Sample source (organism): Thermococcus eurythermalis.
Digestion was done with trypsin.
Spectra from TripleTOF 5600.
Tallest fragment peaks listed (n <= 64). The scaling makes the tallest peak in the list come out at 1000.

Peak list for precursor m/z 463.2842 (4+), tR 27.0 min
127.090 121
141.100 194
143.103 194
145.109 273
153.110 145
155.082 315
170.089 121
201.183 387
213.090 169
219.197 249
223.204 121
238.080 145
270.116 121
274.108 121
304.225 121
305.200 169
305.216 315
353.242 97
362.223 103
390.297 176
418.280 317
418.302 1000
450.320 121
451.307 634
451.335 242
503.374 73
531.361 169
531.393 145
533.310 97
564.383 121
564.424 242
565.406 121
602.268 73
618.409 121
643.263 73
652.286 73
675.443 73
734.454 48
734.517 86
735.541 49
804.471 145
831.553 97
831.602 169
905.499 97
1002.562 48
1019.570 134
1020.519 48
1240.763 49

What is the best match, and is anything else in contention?
(itraq8)-IISGETNPGIIK(itraq8), very strong

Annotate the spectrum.
418.302 b1; 451.307 y1; 305.216 tag ion; 390.297 a1; 531.393 b2; 804.471 b5; 1019.570 b7; 564.383 y2; 618.409 b3; 831.553 y5; 905.499 b6; 734.517 y4; 503.374 a2; 675.443 b4; 1002.562 b7-NH3

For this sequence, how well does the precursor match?
The mass error is -3.1 ppm, as the calculated m/z is 463.2856.

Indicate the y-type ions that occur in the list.
y1, y2, y4 and y5.

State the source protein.
Cation:proton antiporter (TEU_09815, A0A097QVV1), residues 83 to 94.

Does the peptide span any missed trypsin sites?
None present.